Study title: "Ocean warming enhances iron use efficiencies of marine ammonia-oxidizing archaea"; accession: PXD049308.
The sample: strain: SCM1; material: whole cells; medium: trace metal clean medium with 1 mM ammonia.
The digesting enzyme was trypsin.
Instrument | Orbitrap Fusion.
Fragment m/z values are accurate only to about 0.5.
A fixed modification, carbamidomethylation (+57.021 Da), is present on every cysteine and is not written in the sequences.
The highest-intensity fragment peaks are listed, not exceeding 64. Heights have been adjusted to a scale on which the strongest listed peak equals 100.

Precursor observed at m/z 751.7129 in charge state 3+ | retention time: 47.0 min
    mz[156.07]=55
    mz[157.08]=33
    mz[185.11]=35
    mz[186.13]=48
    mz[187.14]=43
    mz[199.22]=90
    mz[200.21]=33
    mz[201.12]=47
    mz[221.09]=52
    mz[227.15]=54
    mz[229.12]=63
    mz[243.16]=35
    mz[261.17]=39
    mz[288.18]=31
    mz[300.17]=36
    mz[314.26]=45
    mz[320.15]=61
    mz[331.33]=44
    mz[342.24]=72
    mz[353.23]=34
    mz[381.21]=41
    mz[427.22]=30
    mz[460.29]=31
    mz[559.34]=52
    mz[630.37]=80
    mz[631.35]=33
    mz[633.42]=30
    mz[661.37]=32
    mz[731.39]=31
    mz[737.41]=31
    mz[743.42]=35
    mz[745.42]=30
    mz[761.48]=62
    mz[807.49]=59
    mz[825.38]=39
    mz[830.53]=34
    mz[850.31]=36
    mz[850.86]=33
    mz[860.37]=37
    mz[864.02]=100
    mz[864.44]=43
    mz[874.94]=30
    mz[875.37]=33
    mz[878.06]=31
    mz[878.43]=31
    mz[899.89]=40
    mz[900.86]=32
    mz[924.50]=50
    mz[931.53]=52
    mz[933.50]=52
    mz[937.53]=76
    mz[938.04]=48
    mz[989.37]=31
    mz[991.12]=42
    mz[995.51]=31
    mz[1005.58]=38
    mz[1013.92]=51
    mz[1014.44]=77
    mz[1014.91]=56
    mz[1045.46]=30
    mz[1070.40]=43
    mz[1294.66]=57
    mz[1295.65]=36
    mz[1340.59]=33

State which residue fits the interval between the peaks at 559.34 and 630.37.
gap=71.03; residue=alanine (A); residue mass=71.04

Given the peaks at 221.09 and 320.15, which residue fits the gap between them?
Difference 99.06, in line with valine (V) (residue mass 99.07).

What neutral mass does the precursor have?
Computed: 2252.117 Da. Method: (m/z − 1.00728) × 3.

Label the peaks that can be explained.
* 331.33 = y3
* 460.29 = y4
* 559.34 = y5
* 630.37 = y6
* 924.50 = y8
* 995.51 = y9
* 1294.66 = y12
* 221.09 = b2
* 320.15 = b3
* 661.37 = b6
* 633.42 = a6
* 761.48 = y7 or y14++
* 631.35 = y6 13C
* 1295.65 = y12 13C

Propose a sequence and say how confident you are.
GYVVIEAINPSDAYMAVEGVR
Confidence in the match: 0.99